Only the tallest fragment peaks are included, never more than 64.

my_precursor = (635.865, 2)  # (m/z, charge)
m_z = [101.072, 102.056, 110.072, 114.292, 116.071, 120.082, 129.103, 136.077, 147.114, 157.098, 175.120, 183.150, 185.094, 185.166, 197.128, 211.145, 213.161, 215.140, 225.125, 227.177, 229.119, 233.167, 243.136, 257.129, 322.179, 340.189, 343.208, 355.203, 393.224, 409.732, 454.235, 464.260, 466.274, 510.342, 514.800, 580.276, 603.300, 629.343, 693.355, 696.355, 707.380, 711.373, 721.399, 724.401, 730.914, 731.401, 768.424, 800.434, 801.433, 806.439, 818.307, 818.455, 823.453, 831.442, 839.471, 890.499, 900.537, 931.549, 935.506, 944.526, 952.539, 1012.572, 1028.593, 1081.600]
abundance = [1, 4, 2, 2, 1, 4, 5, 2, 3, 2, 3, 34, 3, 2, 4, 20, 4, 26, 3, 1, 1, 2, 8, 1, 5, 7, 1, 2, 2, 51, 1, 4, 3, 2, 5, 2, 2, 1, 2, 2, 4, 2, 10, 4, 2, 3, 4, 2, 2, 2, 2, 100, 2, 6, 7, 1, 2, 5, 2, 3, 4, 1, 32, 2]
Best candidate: EIPLPSGIAFAR 99%
Modified residues: none
Elemental formula: C59H95N15O16
Intensity explained: 78%
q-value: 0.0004
Protein: UDP-N-acetylmuramoyl-L-alanyl-D-glutamate--2,6-diaminopimelate ligase (murE, A0A1M6CC27)
Location: 68-79
Labelled peaks: 102.056 (a1) | 120.082 (imm F) | 157.098 (internal-PS-CO) | 175.120 (y1) | 183.150 (internal-IP-CO) | 185.094 (internal-PS) | 211.145 (internal-IP) | 215.140 (a2) | 225.125 (b2-H2O) | 243.136 (b2) | 322.179 (b3-H2O) | 340.189 (b3) | 393.224 (y3) | 409.732 (y8 2+) | 464.260 (y4) | 466.274 (y9 2+) | 514.800 (y10 2+) | 721.399 (y7) | 800.434 (y8-H2O) | 801.433 (y8-NH3) | 818.455 (y8) | 931.549 (y9) | 1028.593 (y10)
Likely also present: QLKPADAVEIAEEHLLK (3+), giving 147.114 (y1) | 510.342 (y4) | 724.401 (b7) | 768.424 (y6) | 839.471 (y7) | 1081.600 (y9)

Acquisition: The sample material stems from Desulfofundulus sp. TPOSR. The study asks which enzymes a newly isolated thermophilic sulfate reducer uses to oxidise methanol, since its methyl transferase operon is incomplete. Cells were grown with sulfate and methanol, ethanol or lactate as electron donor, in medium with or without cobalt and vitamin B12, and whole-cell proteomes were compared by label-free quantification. Sample details: strain: TPOSR (DSM 110707); genome: GCF_011393055.1; material: cells; treatment: lactate (20 mM) as electron donor; time: mid-exponential phase. Enzyme: trypsin. MS/MS on Orbitrap Exploris 480, fragmentation by HCD.